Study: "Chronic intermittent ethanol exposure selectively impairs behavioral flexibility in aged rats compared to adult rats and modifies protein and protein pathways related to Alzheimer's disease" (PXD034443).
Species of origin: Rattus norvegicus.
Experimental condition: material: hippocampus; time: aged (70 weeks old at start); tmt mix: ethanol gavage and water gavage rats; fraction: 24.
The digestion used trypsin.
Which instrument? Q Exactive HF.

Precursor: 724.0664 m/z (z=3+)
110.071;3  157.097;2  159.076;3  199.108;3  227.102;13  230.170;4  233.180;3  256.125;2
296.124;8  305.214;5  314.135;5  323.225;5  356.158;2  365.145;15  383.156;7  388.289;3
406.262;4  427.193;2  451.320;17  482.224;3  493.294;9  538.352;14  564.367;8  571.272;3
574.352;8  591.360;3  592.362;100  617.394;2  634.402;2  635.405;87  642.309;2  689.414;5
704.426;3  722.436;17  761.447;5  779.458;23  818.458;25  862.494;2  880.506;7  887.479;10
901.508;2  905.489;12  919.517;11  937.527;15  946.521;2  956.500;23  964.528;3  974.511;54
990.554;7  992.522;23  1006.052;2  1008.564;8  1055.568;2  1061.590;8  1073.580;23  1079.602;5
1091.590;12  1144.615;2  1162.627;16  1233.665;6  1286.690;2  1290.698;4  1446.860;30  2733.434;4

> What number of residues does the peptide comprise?
It contains 17 residues.

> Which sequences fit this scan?
1) (tmtpro)-TSVPESSVAAGTGSPSK(tmtpro): 0.99

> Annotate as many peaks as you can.
592.36: b3 | 635.41: y3 | 974.51: b7-H2O | 818.46: b5 | 779.46: y5 | 992.52: b7 | 1073.58: b8-H2O | 722.44: y4 | 451.32: y1 | 1162.63: b9 | 937.53: y7 | 538.35: y2 | 227.10: internal PE | 1091.59: b8 | 905.49: b6 | 919.52: y7-H2O | 887.48: b6-H2O | 493.29: b2 | 1008.56: y8 | 574.35: b3-H2O | 564.37: a3 | 1061.59: y9-H2O | 296.12: internal PES-H2O | 880.51: y6 | 990.55: y8-H2O | 1233.67: b10 | 689.41: b4 | 761.45: y5-H2O | 314.14: internal PES | 1079.60: y9 | 305.21: intact tag | 406.26: b1 | 704.43: y4-H2O | 199.11: internal PE-CO | 159.08: internal GT | 571.27: internal PESSVA | 964.53: a7 | 862.49: y6-H2O | 1144.62: b9-H2O | 617.39: y3-H2O

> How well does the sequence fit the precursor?
Against the calculated m/z of 724.0664, the error is 0.0 ppm.

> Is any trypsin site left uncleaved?
It has none.

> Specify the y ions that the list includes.
y1, y2, y3, y4, y5, y6, y7, y8 and y9.

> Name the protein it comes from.
LIM and calponin homology domains 1 (Limch1, A0A8I5XVC5), residues 960 to 976.